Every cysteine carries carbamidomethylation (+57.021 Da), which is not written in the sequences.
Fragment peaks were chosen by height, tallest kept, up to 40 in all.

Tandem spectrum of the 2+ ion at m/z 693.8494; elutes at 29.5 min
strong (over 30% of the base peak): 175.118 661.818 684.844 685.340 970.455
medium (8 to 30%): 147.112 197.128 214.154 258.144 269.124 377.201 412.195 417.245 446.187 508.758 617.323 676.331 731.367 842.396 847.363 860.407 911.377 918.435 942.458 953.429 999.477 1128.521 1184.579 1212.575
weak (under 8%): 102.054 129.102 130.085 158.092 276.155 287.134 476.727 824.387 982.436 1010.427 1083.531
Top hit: QLERENAELER (prob. 0.99)
PTMs: none; Chemical formula: C56H95N19O22; Precursor mass error: -4.1 ppm; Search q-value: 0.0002; Stretches of unproven order: Q1-E3, A7-E8
Peak labels:
| m/z | ion |
|---|---|
| 685.340 | parent-NH3^2 |
| 684.844 | parent-H2O^2 |
| 175.118 | y1 |
| 970.455 | b8 |
| 417.245 | y3 |
| 1212.575 | b10 |
| 860.407 | y7 |
| 508.758 | y8^2 |
| 731.367 | y6 |
| 214.154 | a2 |
| 1128.521 | y9-NH3 |
| 617.323 | y5 |
| 953.429 | b8-NH3 |
| 1184.579 | a10 |
| 842.396 | y7-H2O |
| 999.477 | y8-NH3 |
| 942.458 | a8 |
| 1083.531 | b9 |
| 287.134 | y2-NH3 |
| 158.092 | y1-NH3 |
| 824.387 | b7-NH3 |
| 476.727 | b8-H2O^2 |
| 102.054 | Imm-E |

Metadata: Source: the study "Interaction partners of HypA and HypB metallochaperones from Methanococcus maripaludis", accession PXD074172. Sample: Methanococcus maripaludis. Conditions of this sample: material: Strep-Tactin affinity-purified protein complexes. Proteins were subjected to digestion with trypsin. These spectra were measured on Orbitrap Fusion Lumos.